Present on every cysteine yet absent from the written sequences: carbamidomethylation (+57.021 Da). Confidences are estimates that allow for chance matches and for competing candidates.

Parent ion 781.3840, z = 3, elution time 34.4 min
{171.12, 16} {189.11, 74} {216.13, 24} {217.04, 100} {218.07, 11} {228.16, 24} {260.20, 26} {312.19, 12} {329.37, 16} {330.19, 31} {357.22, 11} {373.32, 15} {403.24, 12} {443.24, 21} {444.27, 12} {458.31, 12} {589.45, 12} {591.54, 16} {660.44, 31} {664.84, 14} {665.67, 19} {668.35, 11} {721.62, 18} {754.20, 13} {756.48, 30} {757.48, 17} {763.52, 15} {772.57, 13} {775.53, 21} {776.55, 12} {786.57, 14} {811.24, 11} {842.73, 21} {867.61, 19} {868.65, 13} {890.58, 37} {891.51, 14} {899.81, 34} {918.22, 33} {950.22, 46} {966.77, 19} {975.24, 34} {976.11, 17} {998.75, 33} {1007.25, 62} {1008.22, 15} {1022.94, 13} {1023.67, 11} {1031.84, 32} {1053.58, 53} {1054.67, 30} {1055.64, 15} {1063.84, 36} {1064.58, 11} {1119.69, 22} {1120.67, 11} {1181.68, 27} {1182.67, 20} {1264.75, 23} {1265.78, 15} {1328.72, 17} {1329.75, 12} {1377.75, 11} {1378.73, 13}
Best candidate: SELNTNLEIM[Oxidation]KYDDATDIIK
ID confidence: very high
PTMs: oxidation on M10
Formula: C100H164N24O38S
Theoretical neutral mass: 2341.1359 Da
Error: -2.4 ppm
Bond coverage: 15 of 19
Order not fixed by the main ion series: S1-E2, T16-D17, I19-K20
Peak assignments: 189.11 a2, 217.04 b2, 260.20 y2, 312.19 b3-H2O, 330.19 b3, 373.32 y3, 589.45 y5, 591.54 y10++, 660.44 y6, 664.84 y11++, 721.62 y12++, 772.57 b7, 842.73 y14++, 890.58 y8, 891.51 y8 isotope, 899.81 y15++, 950.22 y16++, 1007.25 y17++, 1053.58 y9, 1054.67 y9 isotope, 1063.84 y18++, 1181.68 y10, 1182.67 y10 isotope, 1328.72 y11, 1329.75 y11 isotope

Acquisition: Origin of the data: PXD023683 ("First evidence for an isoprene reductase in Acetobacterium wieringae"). Sample conditions: organism: enrichment culture (Acetobacterium wieringae and Comamonas sp.); material: cells; medium: H2/bicarbonate minimal medium; treatment: isoprene; time: 10 days. Digestion was done with trypsin. Spectra were acquired by HCD fragmentation; the instrument was Orbitrap Fusion Lumos. The fragment scans are low resolution (about ±0.5 m/z).